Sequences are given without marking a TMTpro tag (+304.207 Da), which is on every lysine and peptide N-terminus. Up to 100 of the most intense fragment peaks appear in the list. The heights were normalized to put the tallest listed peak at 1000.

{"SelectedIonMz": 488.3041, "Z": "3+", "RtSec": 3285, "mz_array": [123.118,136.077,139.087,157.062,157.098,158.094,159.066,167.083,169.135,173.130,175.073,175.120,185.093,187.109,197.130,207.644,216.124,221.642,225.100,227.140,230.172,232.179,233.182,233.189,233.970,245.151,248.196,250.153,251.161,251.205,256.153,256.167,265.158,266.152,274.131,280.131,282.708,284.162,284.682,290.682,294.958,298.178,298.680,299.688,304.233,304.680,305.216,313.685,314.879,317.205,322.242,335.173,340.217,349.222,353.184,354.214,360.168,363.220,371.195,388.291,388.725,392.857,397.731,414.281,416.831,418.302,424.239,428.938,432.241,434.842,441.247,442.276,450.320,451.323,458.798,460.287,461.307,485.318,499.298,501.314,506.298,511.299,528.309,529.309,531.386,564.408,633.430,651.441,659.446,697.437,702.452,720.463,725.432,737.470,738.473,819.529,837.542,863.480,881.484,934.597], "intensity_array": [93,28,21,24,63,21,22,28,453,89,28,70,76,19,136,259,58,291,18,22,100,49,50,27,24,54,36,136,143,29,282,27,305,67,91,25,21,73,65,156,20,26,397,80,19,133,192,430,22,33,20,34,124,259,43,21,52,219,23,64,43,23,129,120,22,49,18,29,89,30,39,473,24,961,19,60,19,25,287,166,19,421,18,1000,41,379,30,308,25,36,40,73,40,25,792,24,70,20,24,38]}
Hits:
1. HSPVSSLK - 99%
Modifications: only the fixed ones
Elemental formula: C53[13C]14H113N13[15N]4O18
Monoisotopic mass: 1461.8801 Da
Error: +7.1 ppm
Backbone bonds with an ion: 7 of 7
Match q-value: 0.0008
Residues the ladder does not order: none
Peak labels: 157.062 SS-H2O internal | 157.098 SP-CO internal | 167.083 SP-H2O internal | 169.135 PV-CO internal | 175.073 SS internal | 185.093 SP internal | 187.109 VS internal | 197.130 PV internal | 221.642 b1(2+) | 256.153 b2-H2O(2+) | 265.158 b2(2+) | 266.152 SPV-H2O internal | 282.708 y2(2+) | 284.162 SPV internal | 304.680 b3-H2O(2+) | 305.216 intact tag | 313.685 b3(2+) | 354.214 b4-H2O(2+) | 363.220 b4(2+) | 371.195 SPVS internal | 397.731 b5-H2O(2+) | 414.281 a1 | 441.247 b6-H2O(2+) | 442.276 b1 | 451.323 y1 | 458.798 y6-H2O(2+) | 501.314 a2 | 511.299 b2-H2O | 529.309 b2 | 564.408 y2 | 633.430 y3-H2O | 651.441 y3 | 697.437 a4 | 720.463 y4-H2O | 725.432 b4 | 738.473 y4 | 819.529 y5-H2O | 837.542 y5 | 881.484 b6-H2O | 934.597 y6

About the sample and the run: This one is from Mus musculus. Hippocampal tissue fractions run on short gels, in-gel trypsin digestion, TMT18-plex labelling, pooled, basic pH RP fractionation, nano C18 90 min gradient LC-MS/MS on Orbitrap Exploris 480, data-dependent HCD. Experimental condition: run type: fraction series; material: hippocampus; fraction: 6. For digestion, trypsin was used. Mass spectrometer: Orbitrap Exploris 480. Fragmentation method: HCD.